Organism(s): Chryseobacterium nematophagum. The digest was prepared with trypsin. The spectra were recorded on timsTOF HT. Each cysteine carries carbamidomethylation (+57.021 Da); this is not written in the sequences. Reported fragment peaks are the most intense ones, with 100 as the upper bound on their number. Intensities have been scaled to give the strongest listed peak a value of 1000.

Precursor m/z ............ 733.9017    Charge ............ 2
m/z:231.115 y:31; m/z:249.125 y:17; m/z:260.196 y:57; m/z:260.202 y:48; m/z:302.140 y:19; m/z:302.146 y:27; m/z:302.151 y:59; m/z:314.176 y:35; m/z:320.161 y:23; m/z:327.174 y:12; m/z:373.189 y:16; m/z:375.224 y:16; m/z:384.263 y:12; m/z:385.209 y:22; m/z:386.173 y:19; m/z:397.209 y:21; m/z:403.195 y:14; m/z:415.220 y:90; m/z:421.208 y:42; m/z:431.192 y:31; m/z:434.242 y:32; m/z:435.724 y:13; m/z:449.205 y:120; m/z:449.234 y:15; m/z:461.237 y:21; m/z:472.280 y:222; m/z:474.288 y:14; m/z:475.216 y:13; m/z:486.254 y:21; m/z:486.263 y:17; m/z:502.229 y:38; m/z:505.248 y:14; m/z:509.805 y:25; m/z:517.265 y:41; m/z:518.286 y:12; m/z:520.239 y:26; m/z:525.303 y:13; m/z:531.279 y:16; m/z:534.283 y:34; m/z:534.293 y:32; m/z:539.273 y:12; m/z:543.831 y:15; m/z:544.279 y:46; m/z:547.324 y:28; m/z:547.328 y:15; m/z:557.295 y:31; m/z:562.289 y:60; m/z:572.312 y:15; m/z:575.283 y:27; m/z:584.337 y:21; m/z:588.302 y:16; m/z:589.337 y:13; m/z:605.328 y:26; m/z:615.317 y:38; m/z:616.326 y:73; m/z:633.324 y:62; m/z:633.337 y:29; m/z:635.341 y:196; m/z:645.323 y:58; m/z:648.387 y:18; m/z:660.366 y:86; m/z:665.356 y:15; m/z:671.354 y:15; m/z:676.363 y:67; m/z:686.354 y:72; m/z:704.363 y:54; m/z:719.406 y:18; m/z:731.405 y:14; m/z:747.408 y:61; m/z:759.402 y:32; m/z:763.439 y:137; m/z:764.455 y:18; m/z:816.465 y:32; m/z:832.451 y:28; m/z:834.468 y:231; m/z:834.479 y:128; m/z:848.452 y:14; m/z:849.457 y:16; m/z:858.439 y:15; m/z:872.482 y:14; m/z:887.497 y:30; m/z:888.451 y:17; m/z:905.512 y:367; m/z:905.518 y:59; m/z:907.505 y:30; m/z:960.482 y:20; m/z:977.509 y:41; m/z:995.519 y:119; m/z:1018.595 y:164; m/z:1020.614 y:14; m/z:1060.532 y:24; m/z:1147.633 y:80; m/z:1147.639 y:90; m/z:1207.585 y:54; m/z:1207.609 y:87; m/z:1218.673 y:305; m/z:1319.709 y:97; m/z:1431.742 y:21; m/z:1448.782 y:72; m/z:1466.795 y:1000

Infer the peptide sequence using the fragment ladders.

For the precursor at m/z 733.9017 in charge state 2+, the neutral mass is 1465.789 Da.

Reading from the C-terminal end, the y series starts at water plus a proton (19.018):
y2 260.196: +241.178 = possibly K + L/I
y3 375.224: +115.028 = D
y4 472.280: +97.056 = P
y5 635.341: +163.061 = Y
y6 763.439: +128.098 = K
y7 834.468: +71.029 = A
y8 905.512: +71.044 = A
y9 1018.595: +113.083 = L/I
y10 1147.633: +129.038 = E
y11 1218.673: +71.040 = A
y12 1319.709: +101.036 = T
The whole peptide (MH+) lies 147.09 above the last y ion, matching F

With a proton (1.007) as the starting point, the b ladder from the N-terminus reads:
b2 249.125: +248.118 = possibly F + T
b3 320.161: +71.036 = A
b4 449.205: +129.044 = E
b5 562.289: +113.084 = L/I
b6 633.324: +71.035 = A
b7 704.363: +71.039 = A
b8 832.451: +128.088 = K
b9 995.519: +163.068 = Y
b11 1207.609: +212.090 = possibly D + P
From the final b ion to the full peptide (MH+, water subtracted): 241.18 = possibly K + L/I

These steps get as far as FTAELAAKYPD<241.178>, leaving the gaps open. Mass does not tell L from I, so L stands for either.

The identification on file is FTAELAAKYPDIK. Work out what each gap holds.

241.178 = IK (calculated 241.179)
Total: 1465.782 Da calculated, 1465.789 Da from the precursor.

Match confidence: very high, 99%
Fragment annotation: 1466.795 -> parent+, 905.512 -> y(8)+, 1218.673 -> y(11)+, 834.468 -> y(7)+, 472.280 -> y(4)+, 635.341 -> y(5)+, 1018.595 -> y(9)+, 763.439 -> y(6)+, 449.205 -> b(4)+, 995.519 -> b(9)+, 1319.709 -> y(12)+, 415.220 -> internal TAEL, 1207.609 -> b(11)+, 660.366 -> y(12)++, 1147.633 -> y(10)+, 686.354 -> b(7)-H2O+, 676.363 -> a(7)+, 633.324 -> b(6)+, 562.289 -> b(5)+, 302.151 -> b(3)-H2O+, 260.196 -> y(2)+, 704.363 -> b(7)+, 544.279 -> b(5)-H2O+, 421.208 -> a(4)+, 977.509 -> b(9)-H2O+, 615.317 -> b(6)-H2O+, 534.293 -> a(5)+, 434.242 -> internal AAKY, 816.465 -> y(7)-H2O+, 231.115 -> b(2)-H2O+, 431.192 -> b(4)-H2O+, 887.497 -> y(8)-H2O+, 832.451 -> b(8)+, 605.328 -> a(6)+, 509.805 -> y(9)++, 320.161 -> b(3)+, 385.209 -> internal AELA, 249.125 -> b(2)+, 375.224 -> y(3)+, 384.263 -> internal LAAK